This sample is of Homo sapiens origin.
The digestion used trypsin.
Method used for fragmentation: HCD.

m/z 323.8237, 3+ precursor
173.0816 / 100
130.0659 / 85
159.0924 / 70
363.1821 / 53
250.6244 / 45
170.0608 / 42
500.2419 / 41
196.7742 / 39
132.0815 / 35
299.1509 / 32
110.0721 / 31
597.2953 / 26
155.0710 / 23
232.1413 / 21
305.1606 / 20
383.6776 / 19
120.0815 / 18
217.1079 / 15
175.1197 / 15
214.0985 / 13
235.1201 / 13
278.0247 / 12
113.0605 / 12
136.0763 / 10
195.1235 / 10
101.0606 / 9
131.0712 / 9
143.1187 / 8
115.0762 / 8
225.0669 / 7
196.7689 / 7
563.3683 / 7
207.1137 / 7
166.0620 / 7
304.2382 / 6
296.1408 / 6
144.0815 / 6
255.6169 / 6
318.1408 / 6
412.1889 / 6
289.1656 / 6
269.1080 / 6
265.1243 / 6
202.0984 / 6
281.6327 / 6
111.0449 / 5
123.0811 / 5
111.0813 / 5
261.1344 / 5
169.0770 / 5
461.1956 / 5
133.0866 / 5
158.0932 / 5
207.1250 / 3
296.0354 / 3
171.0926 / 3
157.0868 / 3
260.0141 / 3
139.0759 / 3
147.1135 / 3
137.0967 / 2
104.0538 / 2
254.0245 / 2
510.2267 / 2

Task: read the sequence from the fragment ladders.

Precursor m/z 323.8237 at 3+ works out to 968.449 Da neutral mass.

Take water plus a proton (19.018) as the start and read the y series from the C-terminus:
y1 175.1197: +156.1019 = R
y2 232.1413: +57.0216 = G
y3 363.1821: +131.0408 = M
y4 500.2419: +137.0598 = H
y5 597.2953: +97.0534 = P
From the last y ion to the whole peptide (MH+): 372.16 = tentatively W + W

These singly charged ions give only part of the sequence: {372.16}PHMGR.

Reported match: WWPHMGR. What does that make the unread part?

Gap 372.16 -> WW (372.159)
Total: 968.444 Da calculated, 968.449 Da from the precursor.

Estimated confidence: 0.99
Annotated peaks:
  159.0924 immonium W
  363.1821 y(3)
  250.6244 y(4)^2
  500.2419 y(4)
  299.1509 y(5)^2
  110.0721 immonium H
  597.2953 y(5)
  232.1413 y(2)
  383.6776 y(6)-NH3^2
  175.1197 y(1)
  158.0932 y(1)-NH3
  104.0538 immonium M